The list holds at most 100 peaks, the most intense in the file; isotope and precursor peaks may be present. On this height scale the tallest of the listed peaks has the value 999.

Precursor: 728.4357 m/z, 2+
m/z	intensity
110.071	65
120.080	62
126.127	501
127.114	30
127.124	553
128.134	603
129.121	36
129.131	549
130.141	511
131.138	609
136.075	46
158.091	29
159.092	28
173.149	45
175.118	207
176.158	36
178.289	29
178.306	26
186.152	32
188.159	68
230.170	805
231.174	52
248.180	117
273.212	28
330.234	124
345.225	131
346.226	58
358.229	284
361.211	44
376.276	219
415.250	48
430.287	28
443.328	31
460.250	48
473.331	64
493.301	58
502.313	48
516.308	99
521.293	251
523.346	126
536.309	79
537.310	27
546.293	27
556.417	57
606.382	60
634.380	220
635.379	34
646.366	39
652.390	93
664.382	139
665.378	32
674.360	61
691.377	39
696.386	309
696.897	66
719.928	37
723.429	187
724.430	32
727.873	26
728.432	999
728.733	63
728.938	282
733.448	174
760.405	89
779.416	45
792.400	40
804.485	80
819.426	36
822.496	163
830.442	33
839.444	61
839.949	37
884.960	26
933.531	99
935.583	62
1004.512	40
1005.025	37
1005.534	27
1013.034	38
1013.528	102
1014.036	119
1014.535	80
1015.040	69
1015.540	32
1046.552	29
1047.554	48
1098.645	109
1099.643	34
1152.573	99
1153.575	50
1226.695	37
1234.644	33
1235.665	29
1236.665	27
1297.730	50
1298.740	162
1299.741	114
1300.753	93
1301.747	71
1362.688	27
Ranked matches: {"(+229.16)-QYIVAEFK(+229.16)": 0.99}
Mass error: +2.0 ppm
Share of listed intensity explained: 56%
Bond coverage: 7 of 7
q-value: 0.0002
Source protein: Tripartite motif-containing protein 26 (Trim26, Q99PN3)
Protein positions: 186-193
Protein's organism: Mus musculus
Residues the ladder does not order: none
Assignments:
- y1, 376.276
- y2, 523.346
- y3, 652.390
- y4, 723.429
- y5, 822.496
- y6, 935.583
- y7, 1098.645
- b1, 358.229
- b2, 521.293
- b3, 634.380
- b4, 733.448
- b5, 804.485
- b6, 933.531
- a1, 330.234
- a2, 493.301
- a3, 606.382
- precursor-NH3 2+, 719.928
- imm. F, 120.080
- imm. Y, 136.075
- whole tag, 230.170
- reporter, 126.127
- reporter, 127.124
- reporter, 128.134
- reporter, 129.131
- reporter, 130.141
- reporter, 131.138
- whole tag 13C, 231.174
- b3 13C, 635.379
- y4 13C, 724.430
- y7 13C, 1099.643

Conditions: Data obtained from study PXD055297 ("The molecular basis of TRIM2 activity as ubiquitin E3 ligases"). The study's record names Homo sapiens and Mus musculus. enzyme=trypsin. Frag. method: HCD.